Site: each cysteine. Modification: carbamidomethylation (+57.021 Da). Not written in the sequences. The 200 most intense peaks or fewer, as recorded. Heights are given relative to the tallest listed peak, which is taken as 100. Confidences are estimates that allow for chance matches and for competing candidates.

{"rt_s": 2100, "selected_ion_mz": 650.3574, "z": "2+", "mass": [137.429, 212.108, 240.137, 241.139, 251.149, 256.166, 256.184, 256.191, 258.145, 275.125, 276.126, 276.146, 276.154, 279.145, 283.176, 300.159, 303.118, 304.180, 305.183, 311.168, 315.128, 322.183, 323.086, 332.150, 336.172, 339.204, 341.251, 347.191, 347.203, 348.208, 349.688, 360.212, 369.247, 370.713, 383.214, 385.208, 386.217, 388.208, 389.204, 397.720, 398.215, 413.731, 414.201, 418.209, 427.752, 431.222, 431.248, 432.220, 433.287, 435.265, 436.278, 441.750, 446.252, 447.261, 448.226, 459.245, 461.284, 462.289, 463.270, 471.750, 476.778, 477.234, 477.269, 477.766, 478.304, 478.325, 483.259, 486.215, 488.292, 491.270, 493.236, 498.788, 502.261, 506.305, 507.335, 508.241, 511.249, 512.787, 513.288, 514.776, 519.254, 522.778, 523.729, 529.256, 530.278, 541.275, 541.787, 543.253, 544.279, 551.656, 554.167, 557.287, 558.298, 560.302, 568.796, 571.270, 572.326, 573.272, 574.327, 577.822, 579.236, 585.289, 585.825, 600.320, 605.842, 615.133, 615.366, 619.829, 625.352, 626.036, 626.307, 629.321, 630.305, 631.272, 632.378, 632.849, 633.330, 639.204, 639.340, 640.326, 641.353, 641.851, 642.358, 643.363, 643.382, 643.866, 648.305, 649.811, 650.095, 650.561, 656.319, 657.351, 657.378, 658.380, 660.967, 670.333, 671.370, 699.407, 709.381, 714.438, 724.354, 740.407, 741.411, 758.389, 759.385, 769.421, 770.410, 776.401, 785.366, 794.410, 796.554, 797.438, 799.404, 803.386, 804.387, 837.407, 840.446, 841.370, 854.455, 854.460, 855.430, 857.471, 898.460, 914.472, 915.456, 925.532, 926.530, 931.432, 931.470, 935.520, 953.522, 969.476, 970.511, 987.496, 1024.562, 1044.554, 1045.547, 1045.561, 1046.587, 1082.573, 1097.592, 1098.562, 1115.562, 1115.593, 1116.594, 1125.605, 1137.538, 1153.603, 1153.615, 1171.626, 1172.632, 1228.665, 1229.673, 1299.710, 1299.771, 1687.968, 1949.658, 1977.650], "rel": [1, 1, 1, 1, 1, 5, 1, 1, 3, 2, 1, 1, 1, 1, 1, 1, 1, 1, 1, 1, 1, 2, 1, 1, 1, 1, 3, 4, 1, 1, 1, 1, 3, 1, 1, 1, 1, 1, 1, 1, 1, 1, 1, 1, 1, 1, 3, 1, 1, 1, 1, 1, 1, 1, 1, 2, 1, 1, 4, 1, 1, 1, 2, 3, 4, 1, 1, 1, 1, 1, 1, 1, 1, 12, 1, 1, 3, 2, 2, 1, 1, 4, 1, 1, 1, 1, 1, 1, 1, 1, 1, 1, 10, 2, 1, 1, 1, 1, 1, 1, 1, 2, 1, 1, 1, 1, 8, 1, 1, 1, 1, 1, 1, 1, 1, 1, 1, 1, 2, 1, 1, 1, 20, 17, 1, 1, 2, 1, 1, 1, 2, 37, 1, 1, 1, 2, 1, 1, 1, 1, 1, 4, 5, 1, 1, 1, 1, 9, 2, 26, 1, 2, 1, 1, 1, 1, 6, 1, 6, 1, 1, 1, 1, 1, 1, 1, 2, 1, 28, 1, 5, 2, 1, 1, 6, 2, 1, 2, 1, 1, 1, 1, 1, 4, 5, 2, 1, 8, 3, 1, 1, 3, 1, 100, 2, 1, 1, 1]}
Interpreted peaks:
276.15 → y2+
347.19 → y3+
446.25 → y4+
560.30 → y5+
657.35 → y6+
794.41 → y7+
931.47 → y8+
1044.55 → y9+
522.78 → y9++
1115.59 → y10+
558.30 → y10++
1228.67 → y11+
256.17 → b3+
369.25 → b4+
506.31 → b5+
322.18 → b6++
740.41 → b7+
370.71 → b7++
854.46 → b8+
953.52 → b9+
477.27 → b9++
1024.56 → b10+
512.79 → b10++
1153.62 → b11+
258.15 → y2-H2O+
639.34 → y6-H2O+
640.33 → y6-NH3+
776.40 → y7-H2O+
1097.59 → y10-H2O+
1098.56 → y10-NH3+
605.84 → y11-H2O++
488.29 → b5-H2O+
625.35 → b6-H2O+
935.52 → b9-H2O+
568.80 → b11-NH3++
341.25 → a4+
925.53 → a9+
1125.61 → a11+
641.35 → precursor-H2O++
1299.71 → precursor+
251.15 → internal-IH
275.13 → internal-HH
311.17 → internal-PNV
388.21 → internal-IHH
448.23 → internal-HPNV
459.25 → internal-AIHH
486.22 → internal-HHPN
511.25 → internal-PNVAE
513.29 → b10++ M+1
641.85 → precursor-H2O++ M+1
1045.56 → y9+ M+1
1116.59 → y10+ M+1
1229.67 → y11+ M+1
Candidate: AIAIHHPNVAEK (confidence 99%)
Elemental formula: C58H94N18O16; Precursor error: -7.1 ppm; Intensity explained: 64%; Protein: Protease 1 (P15636); Organism: Achromobacter lyticus; Termini: one end was not made by the enzyme

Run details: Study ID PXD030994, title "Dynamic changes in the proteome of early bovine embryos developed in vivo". Derived from Bos taurus. Sample conditions: strain: Holstein (donor dams); material: pooled embryos; setting: developed in vivo; time: blastocyst. Proteins were subjected to digestion with trypsin. Acquired on timsTOF Pro.